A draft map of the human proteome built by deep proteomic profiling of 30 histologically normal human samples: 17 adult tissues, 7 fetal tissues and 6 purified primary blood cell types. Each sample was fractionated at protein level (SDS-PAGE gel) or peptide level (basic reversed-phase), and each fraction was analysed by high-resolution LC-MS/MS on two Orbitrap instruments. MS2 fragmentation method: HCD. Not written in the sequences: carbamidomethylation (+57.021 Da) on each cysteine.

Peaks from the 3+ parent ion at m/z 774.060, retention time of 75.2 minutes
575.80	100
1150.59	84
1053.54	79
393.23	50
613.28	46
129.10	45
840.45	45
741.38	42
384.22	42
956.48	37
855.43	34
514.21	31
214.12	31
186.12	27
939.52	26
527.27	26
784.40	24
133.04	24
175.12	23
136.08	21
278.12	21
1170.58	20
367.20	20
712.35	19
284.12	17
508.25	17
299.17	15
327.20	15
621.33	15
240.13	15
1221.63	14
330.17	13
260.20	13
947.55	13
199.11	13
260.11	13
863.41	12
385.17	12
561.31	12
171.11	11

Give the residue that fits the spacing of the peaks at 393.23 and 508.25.
The step is 115.02; aspartate (D) has residue mass 115.03 and matches it.

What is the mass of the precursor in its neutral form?
Result 2319.158 Da; calc: (m/z − 1.00728) × 3.

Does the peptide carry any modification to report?
No.

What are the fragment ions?
175.12 is y1 +R; 393.23 is y3 +FA; 508.25 is y4 +D; 621.33 is y5 +I; 784.40 is y6 +Y; 855.43 is y7 +A; 956.48 is y8 +T; 1053.54 is y9 +P; 527.27 is y9^2; 1150.59 is y10 +P; 575.80 is y10^2; 1221.63 is y11 +A; 741.38 is b7; 840.45 is b8 +V; 939.52 is b9 +V; 1170.58 is b11 +CA; 171.11 is internal-PT-CO; 199.11 is internal-PT; 260.11 is internal-VC; 284.12 is internal-PAD; 330.17 is internal-TEV; 367.20 is internal-APPT; 385.17 is internal-PADT; 514.21 is internal-PADTE; 613.28 is internal-PADTEV; 133.04 is imm. C(cam); 136.08 is imm. Y

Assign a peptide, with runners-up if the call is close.
KVPADTEVVCAPPTAYIDFAR, secure

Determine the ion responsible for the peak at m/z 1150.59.
The identity of the m/z 1150.59 peak is y10: the last 10 residues (PPTAYIDFAR), charge 1+.